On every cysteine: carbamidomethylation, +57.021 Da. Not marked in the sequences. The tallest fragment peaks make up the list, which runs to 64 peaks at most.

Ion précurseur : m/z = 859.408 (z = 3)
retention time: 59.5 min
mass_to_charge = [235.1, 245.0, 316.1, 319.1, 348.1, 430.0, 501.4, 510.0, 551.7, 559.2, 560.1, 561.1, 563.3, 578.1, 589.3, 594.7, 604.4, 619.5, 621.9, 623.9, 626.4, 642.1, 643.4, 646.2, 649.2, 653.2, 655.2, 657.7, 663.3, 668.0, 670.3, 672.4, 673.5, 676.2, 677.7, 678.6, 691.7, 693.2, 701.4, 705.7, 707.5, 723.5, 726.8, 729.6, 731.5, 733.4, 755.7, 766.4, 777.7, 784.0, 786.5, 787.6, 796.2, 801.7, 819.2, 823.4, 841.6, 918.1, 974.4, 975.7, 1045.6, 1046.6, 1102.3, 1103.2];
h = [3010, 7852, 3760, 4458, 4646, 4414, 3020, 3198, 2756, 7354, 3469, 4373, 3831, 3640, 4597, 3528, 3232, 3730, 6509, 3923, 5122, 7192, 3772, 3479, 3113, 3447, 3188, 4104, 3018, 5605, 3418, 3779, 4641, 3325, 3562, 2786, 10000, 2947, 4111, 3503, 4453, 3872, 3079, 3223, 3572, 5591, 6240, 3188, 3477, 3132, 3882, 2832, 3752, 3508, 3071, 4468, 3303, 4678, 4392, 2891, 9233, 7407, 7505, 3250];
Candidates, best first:
- ILQPHSQIGAPM[Oxidation]ANPSYLCYYH: 0.90
Mods: oxidation on M12; Calculated mass: 2575.1988 Da; Matched intensity: 22%; Order not shown by the fragments: I1-H5, S6-G9, P11-N14, S16-L18, C19-Y20, Y21-H22
Ion assignments: y(2) (319.1), y(8) 2+ (551.7), b(5) (589.3), y(4) (642.1), y(12) 2+ (766.4), b(15) 2+ (786.5), y(13) 2+ (801.7), b(9) (974.4), b(10) (1045.6), b(10) isotope (1046.6), y(8) (1102.3), y(8) isotope (1103.2)

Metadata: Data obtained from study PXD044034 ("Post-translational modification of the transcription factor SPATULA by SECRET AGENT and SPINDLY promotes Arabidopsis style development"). Sample: Arabidopsis thaliana. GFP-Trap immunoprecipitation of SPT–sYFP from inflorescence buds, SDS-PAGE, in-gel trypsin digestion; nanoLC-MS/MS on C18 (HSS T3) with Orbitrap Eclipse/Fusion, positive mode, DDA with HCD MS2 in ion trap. Digest: trypsin. Peptides were fragmented with HCD. MS2 resolution: low (0.5 m/z tolerance).